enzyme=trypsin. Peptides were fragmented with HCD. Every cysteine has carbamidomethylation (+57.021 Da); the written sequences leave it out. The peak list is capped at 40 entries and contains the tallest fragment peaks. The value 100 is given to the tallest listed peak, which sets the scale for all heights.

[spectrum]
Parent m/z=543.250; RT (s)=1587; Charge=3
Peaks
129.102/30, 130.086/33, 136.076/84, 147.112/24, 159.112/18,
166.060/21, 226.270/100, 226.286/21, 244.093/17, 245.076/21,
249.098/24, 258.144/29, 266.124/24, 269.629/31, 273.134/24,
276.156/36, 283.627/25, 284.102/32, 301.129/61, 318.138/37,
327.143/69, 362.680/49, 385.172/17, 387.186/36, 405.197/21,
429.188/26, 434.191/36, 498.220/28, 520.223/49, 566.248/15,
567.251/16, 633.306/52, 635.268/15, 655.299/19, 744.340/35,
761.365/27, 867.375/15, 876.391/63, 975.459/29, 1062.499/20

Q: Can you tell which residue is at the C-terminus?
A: Lysine, written K.

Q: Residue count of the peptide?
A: 13 residues long.

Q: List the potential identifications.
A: YHQHSVDQLDEEK
Posterior probability: 99%

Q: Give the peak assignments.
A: y1-H2O 129.102 | y1-NH3 130.086 | imm. Y 136.076 | y1 147.112 | internal DQ 244.093 | internal DE 245.076 | y2-H2O 258.144 | internal HQ 266.124 | a2 273.134 | y2 276.156 | b4 2+ 283.627 | b2 301.129 | b5-H2O 2+ 318.138 | b5 2+ 327.143 | y3-H2O 387.186 | y3 405.197 | b3 429.188 | b7 2+ 434.191 | b8 2+ 498.220 | y4 520.223 | b4 566.248 | y5 633.306 | b5-H2O 635.268 | y11-H2O 2+ 655.299 | y6-NH3 744.340 | y6 761.365 | b7 867.375 | y7 876.391 | y8 975.459 | y9 1062.499

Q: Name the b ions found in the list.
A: b2, b3, b4, b5, b7 and b8.